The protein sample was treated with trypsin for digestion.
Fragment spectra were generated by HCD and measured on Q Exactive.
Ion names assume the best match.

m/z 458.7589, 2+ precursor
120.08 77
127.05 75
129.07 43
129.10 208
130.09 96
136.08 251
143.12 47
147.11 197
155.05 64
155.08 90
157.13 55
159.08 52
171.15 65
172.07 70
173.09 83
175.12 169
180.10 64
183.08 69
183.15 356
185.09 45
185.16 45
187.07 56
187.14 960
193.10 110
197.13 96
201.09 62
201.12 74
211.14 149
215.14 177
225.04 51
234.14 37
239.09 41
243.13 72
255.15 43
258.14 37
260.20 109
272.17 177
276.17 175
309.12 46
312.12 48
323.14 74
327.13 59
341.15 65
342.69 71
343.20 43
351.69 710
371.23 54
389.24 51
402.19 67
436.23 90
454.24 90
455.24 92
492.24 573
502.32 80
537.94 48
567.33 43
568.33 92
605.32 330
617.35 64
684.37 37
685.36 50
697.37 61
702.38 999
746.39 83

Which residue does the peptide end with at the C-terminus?
Residue: arginine (R).

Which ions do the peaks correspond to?
y1+ +R (175.12) | y2+ +T (276.17) | y4+ +SE (492.24) | y5+ +L (605.32) | y6+ +P (702.38) | y6++ (351.69) | b2+ +TI (215.14) | y6-H2O+ (684.37) | y6-NH3+ (685.36) | y6-H2O++ (342.69) | b2-H2O+ (197.13) | a2+ (187.14) | internal IP-CO (183.15) | internal LS (201.12) | internal IP (211.14)

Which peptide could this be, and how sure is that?
TIPLSETR (secure)

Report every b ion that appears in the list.
b2.

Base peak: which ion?
Identity of m/z 702.38: y6+ - the last 6 residues (PLSETR), charge 1+.

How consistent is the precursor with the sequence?
Calculation gives m/z 458.7585, hence an error of +0.8 ppm.

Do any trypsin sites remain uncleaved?
Zero missed sites.